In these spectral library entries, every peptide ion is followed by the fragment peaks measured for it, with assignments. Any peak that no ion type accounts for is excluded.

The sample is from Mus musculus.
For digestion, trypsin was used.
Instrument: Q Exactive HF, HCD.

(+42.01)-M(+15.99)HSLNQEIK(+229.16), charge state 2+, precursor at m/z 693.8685
190.053 | 20 = b1
230.170 | 100 = whole tag
263.114 | 69 = b2-CH4SO
327.113 | 31 = b2
350.146 | 45 = b3-CH4SO
359.250 | 3 = y1-NH3
372.152 | 6 = internal-NQE
376.275 | 79 = y1
386.149 | 16 = a3
396.134 | 25 = b3-H2O
414.144 | 33 = b3
452.224 | 4 = internal-HSLN
489.360 | 47 = y2
509.219 | 4 = b4-H2O
577.274 | 4 = b5-CH4SO
600.392 | 4 = y3-H2O
618.403 | 33 = y3
728.450 | 3 = y4-H2O
729.435 | 13 = y4-NH3
746.461 | 18 = y4
843.477 | 4 = y5-NH3
860.504 | 29 = y5
973.587 | 12 = y6
1060.619 | 18 = y7
Match probability: 99%